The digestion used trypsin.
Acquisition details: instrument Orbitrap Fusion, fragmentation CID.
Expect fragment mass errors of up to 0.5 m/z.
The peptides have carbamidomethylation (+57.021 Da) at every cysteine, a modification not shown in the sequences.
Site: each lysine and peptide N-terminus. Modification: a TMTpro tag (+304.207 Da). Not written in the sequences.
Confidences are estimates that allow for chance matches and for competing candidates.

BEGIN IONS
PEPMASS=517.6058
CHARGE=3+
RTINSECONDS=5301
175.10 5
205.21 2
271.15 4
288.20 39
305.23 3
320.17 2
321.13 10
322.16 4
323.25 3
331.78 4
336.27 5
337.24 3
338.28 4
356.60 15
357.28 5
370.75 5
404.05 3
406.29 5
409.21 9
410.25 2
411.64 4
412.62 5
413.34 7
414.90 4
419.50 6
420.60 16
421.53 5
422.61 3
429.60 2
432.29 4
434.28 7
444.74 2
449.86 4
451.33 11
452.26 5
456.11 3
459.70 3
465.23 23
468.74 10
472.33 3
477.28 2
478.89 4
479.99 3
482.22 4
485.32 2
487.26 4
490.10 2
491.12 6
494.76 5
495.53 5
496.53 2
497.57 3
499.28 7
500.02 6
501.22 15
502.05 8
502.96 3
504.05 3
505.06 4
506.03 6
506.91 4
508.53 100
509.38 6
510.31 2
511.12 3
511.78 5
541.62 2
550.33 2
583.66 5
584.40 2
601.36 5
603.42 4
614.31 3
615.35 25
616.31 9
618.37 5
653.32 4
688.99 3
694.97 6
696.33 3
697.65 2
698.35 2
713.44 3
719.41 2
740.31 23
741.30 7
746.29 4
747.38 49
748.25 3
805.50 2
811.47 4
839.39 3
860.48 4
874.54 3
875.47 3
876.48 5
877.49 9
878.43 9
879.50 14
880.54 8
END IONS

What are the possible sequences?
FYPVSEDPHR - 0.98

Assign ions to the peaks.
[(175.10, "y1"), (409.21, "y3"), (410.25, "y3 iso1"), (420.60, "y7++"), (468.74, "y8++"), (615.35, "b2"), (616.31, "b2 iso1"), (653.32, "y5"), (740.31, "y6"), (741.30, "y6 iso1"), (811.47, "b4"), (839.39, "y7")]

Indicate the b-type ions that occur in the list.
b2 and b4.

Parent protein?
Histone-lysine N-methyltransferase 2D (KMT2D, O14686), residues 2906 to 2915.